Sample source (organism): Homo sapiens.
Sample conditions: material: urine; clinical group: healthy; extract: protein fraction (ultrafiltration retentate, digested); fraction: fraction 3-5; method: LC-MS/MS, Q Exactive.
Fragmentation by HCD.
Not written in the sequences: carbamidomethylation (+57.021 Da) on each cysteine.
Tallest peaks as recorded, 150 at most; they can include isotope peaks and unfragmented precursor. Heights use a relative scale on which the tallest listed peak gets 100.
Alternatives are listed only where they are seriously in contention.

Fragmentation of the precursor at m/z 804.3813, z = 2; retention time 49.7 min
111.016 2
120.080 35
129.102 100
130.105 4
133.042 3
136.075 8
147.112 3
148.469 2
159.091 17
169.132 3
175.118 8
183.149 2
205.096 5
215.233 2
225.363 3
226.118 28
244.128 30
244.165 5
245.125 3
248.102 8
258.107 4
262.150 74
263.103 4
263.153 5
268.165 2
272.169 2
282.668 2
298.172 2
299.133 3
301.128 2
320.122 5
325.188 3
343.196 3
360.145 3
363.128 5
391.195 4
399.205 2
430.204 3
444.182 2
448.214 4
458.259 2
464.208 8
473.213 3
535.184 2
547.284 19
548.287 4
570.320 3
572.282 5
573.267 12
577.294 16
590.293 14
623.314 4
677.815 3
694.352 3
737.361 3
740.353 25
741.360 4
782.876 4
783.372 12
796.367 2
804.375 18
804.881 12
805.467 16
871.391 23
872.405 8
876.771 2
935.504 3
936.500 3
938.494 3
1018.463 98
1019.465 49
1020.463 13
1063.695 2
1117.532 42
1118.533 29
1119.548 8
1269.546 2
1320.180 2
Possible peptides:
- (+43.01)-GFDKVFMYLSDSR: 0.99
Modifications: carbamylation on the N-terminus; Calculated monoisotopic mass: 1606.7450 Da; Precursor error: +1.9 ppm; Share of listed intensity explained: 64%; Bonds covered: 10 of 12; Protein match: Uromodulin (UMOD, P07911); Order not shown by the fragments: G1-F2, S10-D11
Assigned peaks: 1018.463 [y8] | 262.150 [y2] | 1019.465 [y8+i] | 1117.532 [y9] | 120.080 [Imm-F] | 244.128 [int DK] | 1118.533 [y9+i] | 740.353 [y6] | 871.391 [y7] | 804.375 [p²⁺] | 577.294 [y5] | 590.293 [b5] | 1020.463 [y8+2i] | 804.881 [p²⁺+i] | 573.267 [b5-NH3] | 175.118 [y1] | 464.208 [y4] | 136.075 [Imm-Y] | 248.102 [b2] | 363.128 [b3] | 263.153 [y2+i] | 572.282 [b5-H2O] | 623.314 [y10²⁺] | 263.103 [int FD] | 741.360 [y6+i] | 391.195 [int FDK] | 245.125 [y2-NH3] | 737.361 [b6] | 343.196 [int DKV] | 473.213 [b4-H2O] | 360.145 [y3-NH3]